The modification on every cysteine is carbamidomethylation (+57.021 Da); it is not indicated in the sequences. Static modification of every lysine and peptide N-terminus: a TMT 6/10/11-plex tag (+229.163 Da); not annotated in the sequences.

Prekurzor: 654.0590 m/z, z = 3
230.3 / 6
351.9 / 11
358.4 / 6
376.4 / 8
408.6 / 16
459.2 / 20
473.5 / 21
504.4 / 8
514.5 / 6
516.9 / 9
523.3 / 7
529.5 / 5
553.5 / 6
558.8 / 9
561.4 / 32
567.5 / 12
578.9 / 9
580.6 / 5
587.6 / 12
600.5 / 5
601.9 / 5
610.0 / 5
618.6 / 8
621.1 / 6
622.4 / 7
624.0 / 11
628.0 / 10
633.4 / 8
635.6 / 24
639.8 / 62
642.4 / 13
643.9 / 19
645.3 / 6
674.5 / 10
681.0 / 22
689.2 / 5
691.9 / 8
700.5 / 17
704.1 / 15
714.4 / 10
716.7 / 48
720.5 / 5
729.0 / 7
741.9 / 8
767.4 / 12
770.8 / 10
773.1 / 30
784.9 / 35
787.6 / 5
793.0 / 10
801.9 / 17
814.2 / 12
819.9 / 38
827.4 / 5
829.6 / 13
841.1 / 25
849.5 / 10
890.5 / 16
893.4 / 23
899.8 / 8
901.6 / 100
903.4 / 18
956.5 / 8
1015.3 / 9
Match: QKTESTLNALLQR - 0.99
PTMs: only the fixed ones; Molecular formula: C79[13C]8H152N22[15N]2O26; Monoisotopic mass: 1959.1519 Da; Precursor error: +1.7 ppm; Share of listed intensity explained: 23%; Bonds covered: 10 of 12; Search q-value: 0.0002; Source protein: Neuronal pentraxin-2 (NPTX2, P47972); Neutral mass: 1959.155 Da; Order taken from the database: K2-E4
Annotation:
y4+ 529.5
y5+ +A 600.5
y6+ +N 714.4
y7+ +L 827.4
y12++ 801.9
b4++ 473.5
b5++ +S 516.9
b6++ +T 567.5
b8++ +LN 681.0
b9++ +A 716.7
b10++ +L 773.1
b11++ +L 829.6
b12++ +Q 893.4

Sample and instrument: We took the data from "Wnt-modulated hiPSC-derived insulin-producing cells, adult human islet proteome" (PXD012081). This sample is of Homo sapiens origin. Recorded for this sample: run type: fraction series; material: hiPSC-derived pancreatic endocrine cells and adult pancreatic islets (mixed in TMT pool); extract: basic pH reversed-phase peptide fraction. The sample was digested using trypsin. Instrument used: Orbitrap Fusion. Fragmentation used: CID. Fragment m/z values are accurate only to about 0.5.